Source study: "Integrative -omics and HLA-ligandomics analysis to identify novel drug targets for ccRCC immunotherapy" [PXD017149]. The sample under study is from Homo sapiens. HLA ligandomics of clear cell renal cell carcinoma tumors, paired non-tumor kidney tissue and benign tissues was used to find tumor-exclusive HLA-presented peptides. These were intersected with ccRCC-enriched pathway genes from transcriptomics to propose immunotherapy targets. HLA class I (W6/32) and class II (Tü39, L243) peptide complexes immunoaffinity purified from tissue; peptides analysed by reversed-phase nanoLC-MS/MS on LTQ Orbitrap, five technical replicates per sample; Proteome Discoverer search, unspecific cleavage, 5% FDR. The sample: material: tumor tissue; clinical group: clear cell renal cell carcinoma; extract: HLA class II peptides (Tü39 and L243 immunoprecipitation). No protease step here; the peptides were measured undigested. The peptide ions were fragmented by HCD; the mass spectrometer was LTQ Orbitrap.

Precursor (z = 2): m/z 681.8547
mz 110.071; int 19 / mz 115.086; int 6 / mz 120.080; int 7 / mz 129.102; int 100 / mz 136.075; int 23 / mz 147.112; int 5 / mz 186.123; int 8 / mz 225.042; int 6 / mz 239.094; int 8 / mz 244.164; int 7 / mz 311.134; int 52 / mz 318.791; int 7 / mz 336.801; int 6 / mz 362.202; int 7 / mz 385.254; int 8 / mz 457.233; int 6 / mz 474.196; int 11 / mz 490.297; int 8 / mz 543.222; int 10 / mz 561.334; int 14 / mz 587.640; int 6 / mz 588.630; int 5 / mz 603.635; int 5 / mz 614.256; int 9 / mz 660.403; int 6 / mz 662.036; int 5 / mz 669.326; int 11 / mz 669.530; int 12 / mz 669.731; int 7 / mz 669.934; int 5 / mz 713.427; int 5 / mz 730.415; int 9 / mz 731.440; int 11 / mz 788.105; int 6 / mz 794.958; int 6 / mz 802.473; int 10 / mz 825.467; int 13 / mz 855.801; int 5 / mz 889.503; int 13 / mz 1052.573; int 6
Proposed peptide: (pyro)-QAQYSAAVAKGKSA
Match confidence: firm, 99%
Other possibilities: -
Error: +0.7 ppm
Intensity explained: 41%
Bond coverage: 8 of 13
Source protein: Inter-alpha-trypsin inhibitor heavy chain H4 (ITIH4, Q14624)
Species: Homo sapiens
Annotation:
ion	m/z
immonium Y	136.075
b3	311.134
y4	362.202
internal AKGK	385.254
b4	474.196
y5	490.297
b5-H2O	543.222
y6	561.334
b6-H2O	614.256
y7	660.403
y8-H2O	713.427
y8	731.440
y9	802.473
y10	889.503
y11	1052.573